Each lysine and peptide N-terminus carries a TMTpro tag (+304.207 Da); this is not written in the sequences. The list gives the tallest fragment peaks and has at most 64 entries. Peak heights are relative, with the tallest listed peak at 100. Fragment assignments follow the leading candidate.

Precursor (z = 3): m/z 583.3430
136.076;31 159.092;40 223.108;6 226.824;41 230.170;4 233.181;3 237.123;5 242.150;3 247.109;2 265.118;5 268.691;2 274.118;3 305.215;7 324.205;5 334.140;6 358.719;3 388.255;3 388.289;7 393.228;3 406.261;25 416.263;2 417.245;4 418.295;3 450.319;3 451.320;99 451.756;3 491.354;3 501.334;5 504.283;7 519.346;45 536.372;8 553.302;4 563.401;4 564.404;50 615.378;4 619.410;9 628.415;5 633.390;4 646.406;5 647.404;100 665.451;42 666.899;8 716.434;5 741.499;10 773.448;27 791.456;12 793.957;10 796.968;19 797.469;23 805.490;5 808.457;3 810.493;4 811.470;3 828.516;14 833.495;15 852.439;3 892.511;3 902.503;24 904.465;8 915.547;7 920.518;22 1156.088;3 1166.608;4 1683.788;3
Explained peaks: 451.320: y1 +K, 564.404: y2 +L, 665.451: y3 +T, 828.516: y4 +Y, 915.547: y5 +S, 406.261: b1 +T, 519.346: b2 +L, 647.404: b3 +Q, 920.518: b5 +WS, 501.334: b2-H2O, 902.503: b5-H2O, 1166.608: b7-H2O, 491.354: a2, 619.410: a3, 237.123: int. YT-CO, 242.150: int. LQ, 247.109: int. YT-H2O, 265.118: int. YT, 274.118: int. WS, 136.076: immonium Y, 159.092: immonium W, 305.215: cleaved tag
Candidate sequences: {"TLQWSYTLK": 0.99}
Modifications: only the fixed ones
Calculated mass: 1747.0166 Da
Backbone bonds with an ion: 8 of 8
From protein: Zinc ribbon domain-containing protein (Bd3217, Q6MIE4)
Residues: 221-229
Species: Bdellovibrio bacteriovorus
Precursor neutral mass: 1747.007 Da

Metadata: Sample organism: Bdellovibrio bacteriovorus HD100. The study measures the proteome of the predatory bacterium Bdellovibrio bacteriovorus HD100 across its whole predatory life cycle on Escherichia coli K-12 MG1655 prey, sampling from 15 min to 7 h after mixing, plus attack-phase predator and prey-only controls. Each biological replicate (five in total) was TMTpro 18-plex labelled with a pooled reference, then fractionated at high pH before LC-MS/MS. Peptides were generated by digestion with trypsin. These spectra were measured on Orbitrap Fusion Lumos.